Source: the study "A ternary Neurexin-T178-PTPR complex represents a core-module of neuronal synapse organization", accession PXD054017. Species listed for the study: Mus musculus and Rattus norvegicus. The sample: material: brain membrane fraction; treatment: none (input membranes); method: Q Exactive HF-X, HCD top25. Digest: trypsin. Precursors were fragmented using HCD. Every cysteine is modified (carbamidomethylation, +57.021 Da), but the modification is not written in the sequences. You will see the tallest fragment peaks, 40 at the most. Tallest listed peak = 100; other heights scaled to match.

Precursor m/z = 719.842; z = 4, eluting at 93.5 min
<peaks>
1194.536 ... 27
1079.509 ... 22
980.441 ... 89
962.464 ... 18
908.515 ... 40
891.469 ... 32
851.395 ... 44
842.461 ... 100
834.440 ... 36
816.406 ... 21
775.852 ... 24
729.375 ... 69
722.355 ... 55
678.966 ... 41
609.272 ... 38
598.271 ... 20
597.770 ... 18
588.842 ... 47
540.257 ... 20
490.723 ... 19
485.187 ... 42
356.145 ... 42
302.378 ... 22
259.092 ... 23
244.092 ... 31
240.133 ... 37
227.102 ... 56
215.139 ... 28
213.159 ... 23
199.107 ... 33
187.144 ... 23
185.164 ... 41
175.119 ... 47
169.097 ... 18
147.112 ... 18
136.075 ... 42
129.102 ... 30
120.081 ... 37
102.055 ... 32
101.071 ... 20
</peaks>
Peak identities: 175.119 -> y1 +R | 609.272 -> y5 | 722.355 -> y6 +I | 851.395 -> y7 +E | 980.441 -> y8 +E | 490.723 -> y8^2 | 1079.509 -> y9 +V | 540.257 -> y9^2 | 1194.536 -> y10 +D | 597.770 -> y10^2 | 775.852 -> y13^2 +LNE | 678.966 -> y17^3 | 215.139 -> b2 +LT | 729.375 -> b6 | 842.461 -> b7 +I | 187.144 -> a2 | 199.107 -> PE-CO internal | 227.102 -> PE internal | 244.092 -> NE internal | 259.092 -> EE internal | 356.145 -> PEE internal | 485.187 -> PEEE internal | 598.271 -> PEEEL internal | 101.071 -> imm Q | 102.055 -> imm E
Assignment: LTQKEEIPEEELNEDVEEID(-h2o)HAER (outside chance, 20%); or LTQKEEIPEEELNEDVEEIDHAE(-h2o)R (outside chance, 15%)
The fragments leave the site open.